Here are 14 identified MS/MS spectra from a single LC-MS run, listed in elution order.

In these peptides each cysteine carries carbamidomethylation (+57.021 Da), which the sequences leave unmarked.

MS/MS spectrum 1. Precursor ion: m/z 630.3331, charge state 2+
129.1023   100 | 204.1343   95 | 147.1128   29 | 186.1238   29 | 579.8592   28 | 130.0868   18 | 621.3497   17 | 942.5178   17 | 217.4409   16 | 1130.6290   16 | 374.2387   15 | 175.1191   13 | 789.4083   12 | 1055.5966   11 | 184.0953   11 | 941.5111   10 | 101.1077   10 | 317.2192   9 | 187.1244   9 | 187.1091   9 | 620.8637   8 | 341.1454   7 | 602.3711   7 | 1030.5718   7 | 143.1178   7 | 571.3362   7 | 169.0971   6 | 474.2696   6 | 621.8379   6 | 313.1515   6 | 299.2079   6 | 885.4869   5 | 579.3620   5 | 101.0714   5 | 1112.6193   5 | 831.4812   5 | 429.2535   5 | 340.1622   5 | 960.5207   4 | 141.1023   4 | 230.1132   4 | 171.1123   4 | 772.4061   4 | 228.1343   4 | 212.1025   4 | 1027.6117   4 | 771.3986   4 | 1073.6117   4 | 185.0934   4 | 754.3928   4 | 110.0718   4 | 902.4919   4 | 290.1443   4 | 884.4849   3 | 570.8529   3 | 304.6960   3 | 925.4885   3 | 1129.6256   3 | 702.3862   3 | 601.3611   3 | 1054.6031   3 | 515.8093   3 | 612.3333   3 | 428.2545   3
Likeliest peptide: QTGALSK[Succinyl]AIDR, highly likely
Labelled peaks: 101.0714 (a1) | 175.1191 (y1) | 212.1025 (b2-H2O) | 230.1132 (b2) | 290.1443 (y2) | 340.1622 (b4-H2O) | 341.1454 (b4-NH3) | 474.2696 (y4) | 702.3862 (y5) | 771.3986 (y6-H2O) | 789.4083 (y6) | 884.4849 (y7-H2O) | 902.4919 (y7) | 1030.5718 (y9)

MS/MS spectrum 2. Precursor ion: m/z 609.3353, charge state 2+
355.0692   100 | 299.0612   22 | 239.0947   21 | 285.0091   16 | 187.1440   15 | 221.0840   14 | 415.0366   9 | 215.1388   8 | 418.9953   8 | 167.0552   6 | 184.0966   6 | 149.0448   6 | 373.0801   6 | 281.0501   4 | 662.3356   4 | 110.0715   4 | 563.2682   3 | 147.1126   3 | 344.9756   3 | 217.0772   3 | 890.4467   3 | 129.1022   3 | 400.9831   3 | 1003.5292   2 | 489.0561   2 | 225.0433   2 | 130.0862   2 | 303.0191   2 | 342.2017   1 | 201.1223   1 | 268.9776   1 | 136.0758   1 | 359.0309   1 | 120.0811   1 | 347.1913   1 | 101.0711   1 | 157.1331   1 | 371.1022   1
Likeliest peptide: TLIK[Succinyl]VSEAEK, highly likely
Labelled peaks: 129.1022 (y1-H2O) | 130.0862 (y1-NH3) | 147.1126 (y1) | 187.1440 (a2) | 215.1388 (b2) | 347.1913 (y3) | 563.2682 (y5) | 662.3356 (y6) | 890.4467 (y7) | 1003.5292 (y8)

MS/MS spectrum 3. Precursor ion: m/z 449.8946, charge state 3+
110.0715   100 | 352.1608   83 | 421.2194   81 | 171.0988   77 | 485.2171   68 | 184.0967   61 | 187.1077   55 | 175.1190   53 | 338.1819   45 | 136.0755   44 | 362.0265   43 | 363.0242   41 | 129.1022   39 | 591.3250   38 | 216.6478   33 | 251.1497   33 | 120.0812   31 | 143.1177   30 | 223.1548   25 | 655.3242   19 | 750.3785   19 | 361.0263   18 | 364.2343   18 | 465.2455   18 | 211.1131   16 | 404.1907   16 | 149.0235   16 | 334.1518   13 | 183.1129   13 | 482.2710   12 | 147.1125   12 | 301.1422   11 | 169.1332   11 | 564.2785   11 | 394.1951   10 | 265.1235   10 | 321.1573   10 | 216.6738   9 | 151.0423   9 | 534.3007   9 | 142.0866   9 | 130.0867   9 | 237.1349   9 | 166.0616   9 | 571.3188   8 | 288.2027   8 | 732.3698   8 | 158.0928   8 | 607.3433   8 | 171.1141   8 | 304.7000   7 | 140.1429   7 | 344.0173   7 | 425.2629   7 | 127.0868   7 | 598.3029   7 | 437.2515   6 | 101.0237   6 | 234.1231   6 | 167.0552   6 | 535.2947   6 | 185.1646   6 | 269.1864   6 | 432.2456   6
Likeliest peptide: DVHIK[Succinyl]GIM[Oxidation]YR, almost certain
Labelled peaks: 110.0715 (imm H) | 136.0755 (imm Y) | 158.0928 (y1-NH3) | 175.1190 (y1) | 187.1077 (a2) | 321.1573 (y2-NH3) | 334.1518 (b3-H2O) | 338.1819 (y2) | 352.1608 (b3) | 421.2194 (y3-CH4SO) | 437.2515 (a4) | 465.2455 (b4) | 485.2171 (y3) | 534.3007 (y4-CH4SO) | 591.3250 (y5-CH4SO) | 598.3029 (y4) | 655.3242 (y5) | 732.3698 (b6-H2O) | 750.3785 (b6)

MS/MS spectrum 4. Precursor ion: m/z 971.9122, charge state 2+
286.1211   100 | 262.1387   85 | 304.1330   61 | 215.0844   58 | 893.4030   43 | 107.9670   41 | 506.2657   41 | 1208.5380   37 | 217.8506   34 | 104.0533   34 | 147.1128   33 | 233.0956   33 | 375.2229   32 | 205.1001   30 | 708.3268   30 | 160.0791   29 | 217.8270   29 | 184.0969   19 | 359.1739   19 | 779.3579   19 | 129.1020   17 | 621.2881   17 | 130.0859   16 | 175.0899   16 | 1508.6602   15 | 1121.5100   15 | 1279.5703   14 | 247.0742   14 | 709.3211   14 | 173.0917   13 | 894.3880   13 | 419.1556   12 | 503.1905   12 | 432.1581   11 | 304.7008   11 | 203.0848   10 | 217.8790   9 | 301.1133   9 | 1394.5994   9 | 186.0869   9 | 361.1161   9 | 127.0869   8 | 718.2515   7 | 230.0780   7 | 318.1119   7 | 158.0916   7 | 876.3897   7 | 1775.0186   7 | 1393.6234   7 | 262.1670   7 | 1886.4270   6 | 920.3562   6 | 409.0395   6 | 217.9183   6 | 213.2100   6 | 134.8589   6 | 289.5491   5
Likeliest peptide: MTAMDNASK[Succinyl]NASDMIDK, almost certain
Labelled peaks: 104.0533 (imm M) | 129.1020 (y1-H2O) | 130.0859 (y1-NH3) | 147.1128 (y1) | 158.0916 (int(NA-CO)) | 173.0917 (int(TA)) | 175.0899 (int(AM-CO)) | 186.0869 (int(NA)) | 203.0848 (int(AM)) | 205.1001 (a2) | 215.0844 (b2-H2O) | 230.0780 (int(DN)) | 233.0956 (b2) | 247.0742 (int(MD)) | 262.1387 (y2) | 286.1211 (b3-H2O) | 301.1133 (int(DNA)) | 304.1330 (b3) | 318.1119 (int(AMD)) | 361.1161 (int(MDN)) | 375.2229 (y3) | 419.1556 (int(TAMD)) | 506.2657 (y4) | 621.2881 (y5) | 708.3268 (y6) | 718.2515 (b7-NH3) | 779.3579 (y7) | 876.3897 (y8-NH3) | 893.4030 (y8) | 1121.5100 (y9) | 1208.5380 (y10) | 1279.5703 (y11) | 1393.6234 (y12) | 1508.6602 (y13)

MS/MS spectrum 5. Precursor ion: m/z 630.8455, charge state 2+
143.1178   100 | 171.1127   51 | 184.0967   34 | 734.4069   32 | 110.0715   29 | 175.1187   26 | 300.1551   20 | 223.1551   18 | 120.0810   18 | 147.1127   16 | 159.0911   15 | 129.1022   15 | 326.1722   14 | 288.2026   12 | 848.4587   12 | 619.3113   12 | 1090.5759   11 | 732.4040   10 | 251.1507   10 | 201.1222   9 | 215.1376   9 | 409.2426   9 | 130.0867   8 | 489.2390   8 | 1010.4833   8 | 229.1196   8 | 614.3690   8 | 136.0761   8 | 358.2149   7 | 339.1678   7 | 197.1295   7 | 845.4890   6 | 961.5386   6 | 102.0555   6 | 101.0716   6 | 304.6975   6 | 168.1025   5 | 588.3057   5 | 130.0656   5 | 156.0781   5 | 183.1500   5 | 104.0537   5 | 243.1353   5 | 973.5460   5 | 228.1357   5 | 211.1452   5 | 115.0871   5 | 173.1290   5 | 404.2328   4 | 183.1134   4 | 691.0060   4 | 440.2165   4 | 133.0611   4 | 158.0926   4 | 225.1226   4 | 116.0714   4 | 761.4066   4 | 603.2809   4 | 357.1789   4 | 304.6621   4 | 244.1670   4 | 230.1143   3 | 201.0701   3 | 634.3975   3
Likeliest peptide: AVELNPK[Succinyl]YVK, almost certain
Labelled peaks: 102.0555 (imm E) | 129.1022 (y1-H2O) | 130.0867 (y1-NH3) | 136.0761 (imm Y) | 143.1178 (a2) | 147.1127 (y1) | 171.1127 (b2) | 300.1551 (b3) | 339.1678 (int(ELN-H2O)) | 357.1789 (int(ELN)) | 409.2426 (y3) | 440.2165 (int(NPK[Succinyl])) | 588.3057 (int(PK[Succinyl]YV)) | 603.2809 (int(NPK[Succinyl]Y)) | 734.4069 (y5) | 961.5386 (y7) | 1090.5759 (y8)

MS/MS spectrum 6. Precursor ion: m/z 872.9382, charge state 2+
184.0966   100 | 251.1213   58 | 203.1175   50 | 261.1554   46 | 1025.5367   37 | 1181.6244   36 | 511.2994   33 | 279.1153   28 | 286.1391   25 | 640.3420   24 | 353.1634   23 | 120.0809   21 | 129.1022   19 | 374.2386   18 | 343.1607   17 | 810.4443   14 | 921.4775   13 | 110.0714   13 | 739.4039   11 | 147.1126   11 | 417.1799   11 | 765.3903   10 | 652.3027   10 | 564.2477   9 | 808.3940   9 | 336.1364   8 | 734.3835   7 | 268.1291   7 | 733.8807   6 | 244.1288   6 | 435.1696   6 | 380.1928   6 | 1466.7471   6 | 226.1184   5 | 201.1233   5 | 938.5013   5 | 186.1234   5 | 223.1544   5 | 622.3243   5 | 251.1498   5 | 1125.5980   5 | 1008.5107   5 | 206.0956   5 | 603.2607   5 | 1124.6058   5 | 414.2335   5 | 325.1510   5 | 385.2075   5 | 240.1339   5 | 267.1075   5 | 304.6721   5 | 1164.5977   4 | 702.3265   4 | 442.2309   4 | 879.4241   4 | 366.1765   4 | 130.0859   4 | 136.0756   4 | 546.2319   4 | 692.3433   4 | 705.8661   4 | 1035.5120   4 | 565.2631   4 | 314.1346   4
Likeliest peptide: FMGK[Succinyl]GVSQAVEHINK, almost certain
Labelled peaks: 110.0714 (imm H) | 120.0809 (imm F) | 129.1022 (y1-H2O) | 130.0859 (y1-NH3) | 147.1126 (y1) | 223.1544 (int(HI-CO)) | 244.1288 (y2-NH3) | 251.1213 (a2) | 251.1498 (int(HI)) | 261.1554 (y2) | 267.1075 (int(EH)) | 279.1153 (b2) | 286.1391 (int(GK[Succinyl])) | 336.1364 (b3) | 343.1607 (int(GK[Succinyl]G)) | 366.1765 (int(VEH)) | 374.2386 (y3) | 380.1928 (int(EHI)) | 385.2075 (int(K[Succinyl]GV)) | 417.1799 (int(MGK[Succinyl])) | 442.2309 (int(GK[Succinyl]GV)) | 511.2994 (y4) | 546.2319 (b4-H2O) | 564.2477 (b4) | 603.2607 (b5-H2O) | 622.3243 (y5-H2O) | 640.3420 (y5) | 702.3265 (b6-H2O) | 733.8807 (y13^2) | 734.3835 (y13^2 iso1) | 739.4039 (y6) | 810.4443 (y7) | 921.4775 (y8-NH3) | 938.5013 (y8) | 1008.5107 (y9-NH3) | 1025.5367 (y9) | 1124.6058 (y10) | 1164.5977 (y11-NH3) | 1181.6244 (y11) | 1466.7471 (y13)

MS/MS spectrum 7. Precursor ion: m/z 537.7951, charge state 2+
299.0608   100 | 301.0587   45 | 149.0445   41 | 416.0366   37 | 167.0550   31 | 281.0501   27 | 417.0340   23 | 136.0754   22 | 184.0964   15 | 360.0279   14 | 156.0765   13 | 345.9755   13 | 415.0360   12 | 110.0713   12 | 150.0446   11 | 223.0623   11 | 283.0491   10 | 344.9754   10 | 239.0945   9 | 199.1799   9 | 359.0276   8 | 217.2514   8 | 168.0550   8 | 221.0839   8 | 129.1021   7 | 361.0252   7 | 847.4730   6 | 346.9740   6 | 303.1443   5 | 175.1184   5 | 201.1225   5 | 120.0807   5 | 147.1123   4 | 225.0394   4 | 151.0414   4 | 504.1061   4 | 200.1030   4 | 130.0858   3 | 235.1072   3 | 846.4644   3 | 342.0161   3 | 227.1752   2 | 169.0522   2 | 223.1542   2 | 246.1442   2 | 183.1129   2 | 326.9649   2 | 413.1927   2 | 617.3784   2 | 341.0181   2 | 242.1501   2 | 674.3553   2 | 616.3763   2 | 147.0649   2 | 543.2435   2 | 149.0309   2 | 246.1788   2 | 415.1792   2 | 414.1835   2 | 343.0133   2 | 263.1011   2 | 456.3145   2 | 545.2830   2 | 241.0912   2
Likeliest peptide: K[Succinyl]QDFPLVK, highly likely
Labelled peaks: 120.0807 (imm F) | 129.1021 (y1-H2O) | 130.0858 (y1-NH3) | 147.1123 (y1) | 201.1225 (a1) | 246.1788 (y2) | 456.3145 (y4) | 846.4644 (y7)

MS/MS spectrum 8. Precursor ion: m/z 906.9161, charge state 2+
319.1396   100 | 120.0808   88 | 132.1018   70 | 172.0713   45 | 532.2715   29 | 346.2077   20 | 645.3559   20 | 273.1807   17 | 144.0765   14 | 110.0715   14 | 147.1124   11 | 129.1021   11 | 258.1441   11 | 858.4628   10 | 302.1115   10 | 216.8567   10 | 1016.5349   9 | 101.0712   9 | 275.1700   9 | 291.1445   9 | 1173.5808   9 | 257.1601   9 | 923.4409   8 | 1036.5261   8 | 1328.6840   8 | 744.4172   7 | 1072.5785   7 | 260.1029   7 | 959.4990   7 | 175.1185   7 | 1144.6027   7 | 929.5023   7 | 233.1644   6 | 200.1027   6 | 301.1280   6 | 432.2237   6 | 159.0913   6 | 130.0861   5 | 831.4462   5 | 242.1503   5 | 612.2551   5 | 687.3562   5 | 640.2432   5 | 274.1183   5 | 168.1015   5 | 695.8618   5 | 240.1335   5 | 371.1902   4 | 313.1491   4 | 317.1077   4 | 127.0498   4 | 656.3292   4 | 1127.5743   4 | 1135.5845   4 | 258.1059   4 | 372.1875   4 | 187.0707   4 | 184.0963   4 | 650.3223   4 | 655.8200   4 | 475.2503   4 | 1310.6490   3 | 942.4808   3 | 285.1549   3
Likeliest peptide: DSNWHHICISWTTR, highly likely
Labelled peaks: 110.0715 (imm H) | 159.0913 (imm W) | 175.1185 (y1) | 317.1077 (b3) | 612.2551 (a5) | 640.2432 (b5) | 650.3223 (y5) | 655.8200 (y10^2) | 923.4409 (y7) | 1036.5261 (y8) | 1173.5808 (y9) | 1310.6490 (y10)

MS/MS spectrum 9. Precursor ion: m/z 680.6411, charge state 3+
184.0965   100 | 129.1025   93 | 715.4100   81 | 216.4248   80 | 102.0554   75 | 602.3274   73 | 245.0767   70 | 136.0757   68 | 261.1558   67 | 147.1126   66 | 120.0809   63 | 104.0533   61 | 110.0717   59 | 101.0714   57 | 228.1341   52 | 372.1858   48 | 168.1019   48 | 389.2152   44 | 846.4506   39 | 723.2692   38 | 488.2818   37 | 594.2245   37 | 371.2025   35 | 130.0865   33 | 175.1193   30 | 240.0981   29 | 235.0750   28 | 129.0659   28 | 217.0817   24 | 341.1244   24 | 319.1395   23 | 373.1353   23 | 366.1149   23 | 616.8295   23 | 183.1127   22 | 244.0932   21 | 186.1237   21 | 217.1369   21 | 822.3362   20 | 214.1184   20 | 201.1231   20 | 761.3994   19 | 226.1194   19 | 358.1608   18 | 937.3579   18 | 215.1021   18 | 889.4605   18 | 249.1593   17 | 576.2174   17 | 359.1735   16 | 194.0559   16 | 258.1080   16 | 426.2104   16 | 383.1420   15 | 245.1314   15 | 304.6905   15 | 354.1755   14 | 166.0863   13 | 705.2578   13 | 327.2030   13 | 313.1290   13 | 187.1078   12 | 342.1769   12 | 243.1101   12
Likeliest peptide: M[Oxidation]SMK[Succinyl]EVDEQMLNVQNK, almost certain
Labelled peaks: 101.0714 (imm Q) | 102.0554 (imm E) | 104.0533 (imm M) | 129.1025 (y1-H2O) | 130.0865 (y1-NH3) | 147.1126 (y1) | 235.0750 (b2) | 261.1558 (y2) | 327.2030 (int(LNV)) | 342.1769 (int(NVQ)) | 359.1735 (int(MLN)) | 366.1149 (b3) | 371.2025 (y3-H2O) | 372.1858 (y3-NH3) | 373.1353 (int(DEQ)) | 389.2152 (y3) | 488.2818 (y4) | 576.2174 (b4-H2O) | 594.2245 (b4) | 602.3274 (y5) | 705.2578 (b5-H2O) | 715.4100 (y6) | 723.2692 (b5) | 822.3362 (b6) | 846.4506 (y7) | 937.3579 (b7)

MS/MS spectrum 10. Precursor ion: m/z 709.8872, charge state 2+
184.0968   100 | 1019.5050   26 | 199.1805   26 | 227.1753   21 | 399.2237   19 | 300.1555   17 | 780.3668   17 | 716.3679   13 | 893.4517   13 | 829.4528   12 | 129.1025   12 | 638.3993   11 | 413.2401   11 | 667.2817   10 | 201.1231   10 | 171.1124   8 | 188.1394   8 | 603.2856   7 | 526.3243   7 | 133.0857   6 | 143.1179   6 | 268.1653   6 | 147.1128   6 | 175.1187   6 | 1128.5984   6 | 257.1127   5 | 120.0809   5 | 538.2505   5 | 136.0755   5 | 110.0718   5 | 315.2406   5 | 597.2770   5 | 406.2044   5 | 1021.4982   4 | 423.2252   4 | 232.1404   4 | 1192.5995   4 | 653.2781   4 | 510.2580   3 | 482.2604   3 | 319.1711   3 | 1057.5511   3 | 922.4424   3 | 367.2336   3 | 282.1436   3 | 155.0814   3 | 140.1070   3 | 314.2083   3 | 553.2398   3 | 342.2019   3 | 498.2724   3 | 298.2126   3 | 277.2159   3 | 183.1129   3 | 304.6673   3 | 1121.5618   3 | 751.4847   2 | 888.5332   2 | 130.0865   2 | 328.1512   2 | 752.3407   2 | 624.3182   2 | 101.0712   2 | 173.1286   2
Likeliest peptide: LLAK[Succinyl]ILNM[Oxidation]SSGR, almost certain
Labelled peaks: 175.1187 (y1) | 199.1805 (a2) | 227.1753 (b2) | 232.1404 (y2) | 298.2126 (b3) | 319.1711 (y3) | 406.2044 (y4) | 413.2401 (int(LAK[Succinyl])) | 526.3243 (b4) | 553.2398 (y5) | 603.2856 (y6-CH4SO) | 667.2817 (y6) | 716.3679 (y7-CH4SO) | 780.3668 (y7) | 829.4528 (y8-CH4SO) | 893.4517 (y8) | 1121.5618 (y9) | 1128.5984 (y10-CH4SO) | 1192.5995 (y10)

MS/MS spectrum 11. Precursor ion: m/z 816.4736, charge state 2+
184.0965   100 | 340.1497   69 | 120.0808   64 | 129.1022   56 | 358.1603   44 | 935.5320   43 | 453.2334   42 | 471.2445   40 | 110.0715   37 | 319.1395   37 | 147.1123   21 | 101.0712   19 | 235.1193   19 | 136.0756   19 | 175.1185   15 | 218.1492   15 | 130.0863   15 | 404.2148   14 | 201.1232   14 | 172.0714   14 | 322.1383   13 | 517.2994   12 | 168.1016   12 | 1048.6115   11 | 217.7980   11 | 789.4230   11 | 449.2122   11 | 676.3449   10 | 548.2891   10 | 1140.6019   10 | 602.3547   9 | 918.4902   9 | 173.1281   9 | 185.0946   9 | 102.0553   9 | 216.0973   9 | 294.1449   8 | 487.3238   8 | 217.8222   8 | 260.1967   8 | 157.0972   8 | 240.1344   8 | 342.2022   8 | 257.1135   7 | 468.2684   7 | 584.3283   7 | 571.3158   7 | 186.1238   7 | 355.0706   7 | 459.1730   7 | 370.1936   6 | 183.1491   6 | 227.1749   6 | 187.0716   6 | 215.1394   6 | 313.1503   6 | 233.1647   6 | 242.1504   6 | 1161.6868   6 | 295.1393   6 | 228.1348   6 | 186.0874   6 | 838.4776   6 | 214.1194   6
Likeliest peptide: EK[Succinyl]LILPHVDVQLK, almost certain
Labelled peaks: 101.0712 (imm Q) | 102.0553 (a1) | 110.0715 (imm H) | 129.1022 (y1-H2O) | 130.0863 (y1-NH3) | 147.1123 (y1) | 260.1967 (y2) | 340.1497 (b2-H2O) | 358.1603 (b2) | 449.2122 (int(PHVD)) | 453.2334 (b3-H2O) | 468.2684 (y8^2) | 471.2445 (b3) | 487.3238 (y4) | 584.3283 (b4) | 602.3547 (y5) | 676.3449 (int(PHVDVQ)) | 838.4776 (y7) | 935.5320 (y8) | 1048.6115 (y9)

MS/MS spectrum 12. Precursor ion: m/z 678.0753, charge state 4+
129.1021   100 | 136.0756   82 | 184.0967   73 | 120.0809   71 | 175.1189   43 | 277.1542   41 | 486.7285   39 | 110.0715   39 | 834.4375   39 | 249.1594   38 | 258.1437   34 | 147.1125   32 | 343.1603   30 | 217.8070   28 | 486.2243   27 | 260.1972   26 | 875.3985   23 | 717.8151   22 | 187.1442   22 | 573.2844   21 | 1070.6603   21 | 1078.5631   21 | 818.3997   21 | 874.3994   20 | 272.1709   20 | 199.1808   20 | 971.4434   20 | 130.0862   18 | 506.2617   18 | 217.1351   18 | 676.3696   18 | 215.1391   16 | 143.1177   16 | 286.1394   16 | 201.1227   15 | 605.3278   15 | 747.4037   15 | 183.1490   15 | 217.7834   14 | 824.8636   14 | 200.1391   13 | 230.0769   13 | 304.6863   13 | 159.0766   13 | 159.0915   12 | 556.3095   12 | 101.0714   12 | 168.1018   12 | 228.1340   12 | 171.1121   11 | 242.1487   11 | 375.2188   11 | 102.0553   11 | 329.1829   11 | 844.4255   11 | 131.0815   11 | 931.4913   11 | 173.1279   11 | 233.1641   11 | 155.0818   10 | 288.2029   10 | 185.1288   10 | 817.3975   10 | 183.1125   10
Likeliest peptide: NK[Succinyl]AGGMHHVCIEVDNISAAVMDLK, highly likely
Labelled peaks: 102.0553 (imm E) | 110.0715 (imm H) | 129.1021 (y1-H2O) | 130.0862 (y1-NH3) | 147.1125 (y1) | 242.1487 (int(AAV)) | 260.1972 (y2) | 329.1829 (int(SAAV)) | 343.1603 (b2) | 375.2188 (y3) | 506.2617 (y4) | 605.3278 (y5) | 676.3696 (y6) | 717.8151 (b12^2) | 747.4037 (y7) | 824.8636 (b14^2) | 834.4375 (y8)

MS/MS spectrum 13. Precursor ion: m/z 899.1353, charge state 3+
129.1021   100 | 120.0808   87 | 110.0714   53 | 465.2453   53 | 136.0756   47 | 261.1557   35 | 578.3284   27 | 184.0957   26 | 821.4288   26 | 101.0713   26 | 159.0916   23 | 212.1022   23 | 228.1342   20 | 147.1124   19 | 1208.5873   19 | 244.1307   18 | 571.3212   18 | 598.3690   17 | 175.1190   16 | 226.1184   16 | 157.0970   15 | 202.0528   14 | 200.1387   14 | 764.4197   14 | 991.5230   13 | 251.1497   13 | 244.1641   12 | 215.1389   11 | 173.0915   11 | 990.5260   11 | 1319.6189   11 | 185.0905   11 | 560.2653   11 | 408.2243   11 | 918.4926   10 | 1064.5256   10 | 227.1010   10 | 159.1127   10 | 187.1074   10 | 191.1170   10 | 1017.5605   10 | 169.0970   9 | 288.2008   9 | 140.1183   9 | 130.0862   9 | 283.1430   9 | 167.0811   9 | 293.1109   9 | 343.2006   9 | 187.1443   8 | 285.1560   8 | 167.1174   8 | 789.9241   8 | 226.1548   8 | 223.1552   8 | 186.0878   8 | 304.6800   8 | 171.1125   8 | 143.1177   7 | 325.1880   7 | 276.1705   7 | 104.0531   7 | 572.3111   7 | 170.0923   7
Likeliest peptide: FKEK[Succinyl]LTAVSVGVQGSGWGWLGFNK, highly likely; or FK[Succinyl]EKLTAVSVGVQGSGWGWLGFNK, less likely
Localization is not certain.
Labelled peaks for the leading candidate: 101.0713 (imm Q) | 120.0808 (imm F) | 129.1021 (y1-H2O) | 130.0862 (y1-NH3) | 147.1124 (y1) | 159.0916 (imm W) | 244.1307 (y2-NH3) | 261.1557 (y2) | 276.1705 (b2) | 285.1560 (int(GVQ)) | 408.2243 (y3) | 465.2453 (y4) | 578.3284 (y5) | 821.4288 (y7) | 918.4926 (b7) | 1017.5605 (b8) | 1064.5256 (y9) | 1208.5873 (y11) | 1319.6189 (y12-NH3)

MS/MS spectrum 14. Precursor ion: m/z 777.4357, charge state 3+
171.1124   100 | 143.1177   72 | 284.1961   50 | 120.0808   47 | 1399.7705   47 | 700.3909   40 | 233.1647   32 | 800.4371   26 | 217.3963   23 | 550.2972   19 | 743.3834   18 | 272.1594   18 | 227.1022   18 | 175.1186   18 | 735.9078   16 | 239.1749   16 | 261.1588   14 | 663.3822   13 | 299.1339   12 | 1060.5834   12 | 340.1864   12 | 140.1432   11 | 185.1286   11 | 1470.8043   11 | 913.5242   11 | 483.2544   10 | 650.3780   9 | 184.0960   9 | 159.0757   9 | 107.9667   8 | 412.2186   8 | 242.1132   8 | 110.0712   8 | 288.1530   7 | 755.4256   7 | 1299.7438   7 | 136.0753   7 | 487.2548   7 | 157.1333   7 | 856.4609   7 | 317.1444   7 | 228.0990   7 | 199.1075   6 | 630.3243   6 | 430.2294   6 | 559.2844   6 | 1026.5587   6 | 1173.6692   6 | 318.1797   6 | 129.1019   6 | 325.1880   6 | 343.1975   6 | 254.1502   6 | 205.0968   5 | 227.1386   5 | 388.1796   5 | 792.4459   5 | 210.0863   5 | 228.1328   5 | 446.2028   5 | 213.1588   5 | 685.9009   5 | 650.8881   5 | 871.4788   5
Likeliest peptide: AVLFGTSALAPELFIHIFK[Succinyl]R, almost certain
Labelled peaks: 110.0712 (imm H) | 120.0808 (imm F) | 143.1177 (a2) | 157.1333 (int(AL-CO)) | 159.0757 (int(GT)) | 171.1124 (b2) | 175.1186 (y1) | 185.1286 (int(AL)) | 199.1075 (int(PE-CO)) | 205.0968 (int(FG)) | 213.1588 (int(VL)) | 227.1022 (int(PE)) | 233.1647 (int(LF-CO)) | 254.1502 (int(SAL-H2O)) | 261.1588 (int(LF)) | 272.1594 (int(SAL)) | 284.1961 (b3) | 317.1444 (int(GTSA)) | 318.1797 (int(LFG)) | 340.1864 (int(PEL)) | 343.1975 (int(SALA)) | 487.2548 (int(PELF)) | 550.2972 (y3) | 663.3822 (y4) | 700.3909 (y10^2) | 735.9078 (y11^2) | 792.4459 (y12^2) | 800.4371 (y5) | 871.4788 (y14^2) | 913.5242 (y6) | 1060.5834 (y7) | 1173.6692 (y8) | 1399.7705 (y10) | 1470.8043 (y11)

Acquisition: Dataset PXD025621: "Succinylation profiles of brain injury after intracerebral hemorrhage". The sample comes from Mus musculus. Conditions of this sample: strain: C57BL/6; material: brain tissue; treatment: sham (saline injection); time: 3 days after surgery; extract: succinyllysine-enriched peptides. Cleavage enzyme: trypsin. Recorded with HCD fragmentation (instrument: Q Exactive HF).